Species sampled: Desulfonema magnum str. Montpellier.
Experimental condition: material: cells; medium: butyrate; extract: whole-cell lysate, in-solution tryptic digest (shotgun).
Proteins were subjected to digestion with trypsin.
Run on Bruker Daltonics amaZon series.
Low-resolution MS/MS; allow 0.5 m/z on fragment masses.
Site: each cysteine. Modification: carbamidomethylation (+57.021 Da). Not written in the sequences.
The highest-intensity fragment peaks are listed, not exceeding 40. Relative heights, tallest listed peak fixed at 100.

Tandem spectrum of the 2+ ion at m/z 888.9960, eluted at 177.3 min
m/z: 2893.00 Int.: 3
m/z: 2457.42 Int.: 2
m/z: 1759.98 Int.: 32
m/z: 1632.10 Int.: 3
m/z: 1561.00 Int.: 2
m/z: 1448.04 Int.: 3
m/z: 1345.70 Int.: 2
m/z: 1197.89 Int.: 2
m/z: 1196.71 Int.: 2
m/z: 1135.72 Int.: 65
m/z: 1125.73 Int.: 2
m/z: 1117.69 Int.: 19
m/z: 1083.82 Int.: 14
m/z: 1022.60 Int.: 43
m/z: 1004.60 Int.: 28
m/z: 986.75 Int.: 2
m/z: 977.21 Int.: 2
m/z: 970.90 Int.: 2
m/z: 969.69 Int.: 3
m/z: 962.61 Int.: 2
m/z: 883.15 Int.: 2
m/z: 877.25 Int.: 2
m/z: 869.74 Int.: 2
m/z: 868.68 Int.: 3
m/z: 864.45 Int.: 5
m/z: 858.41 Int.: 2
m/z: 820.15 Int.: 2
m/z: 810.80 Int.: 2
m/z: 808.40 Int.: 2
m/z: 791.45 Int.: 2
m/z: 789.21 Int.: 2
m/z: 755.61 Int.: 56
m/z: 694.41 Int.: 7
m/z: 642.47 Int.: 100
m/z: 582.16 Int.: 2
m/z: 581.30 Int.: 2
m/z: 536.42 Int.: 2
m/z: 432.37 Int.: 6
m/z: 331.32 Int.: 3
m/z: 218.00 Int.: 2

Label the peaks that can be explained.
331.32 y3 +LAK, 432.37 y4 +T, 642.47 y6 +PL, 755.61 y7 +I, 868.68 y8 +L, 969.69 y9 +T, 1083.82 y10 +N, 581.30 b5, 694.41 b6 +I, 808.40 b7 +N, 1022.60 b9 +TL, 1135.72 b10 +I, 791.45 b7-17, 1004.60 b9-18, 1117.69 b10-18, 869.74 y8 M+1

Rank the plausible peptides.
  SAQFFINTLIPLTLAK [99%]

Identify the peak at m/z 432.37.
m/z: 432.37 | Ion: y4 | Description: the last 4 residues (TLAK), charge 1+

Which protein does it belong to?
Acyl-CoA dehydrogenase (acdA2, A0A975BLY8), residues 566 to 581.

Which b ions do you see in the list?
b5, b6, b7, b9 and b10.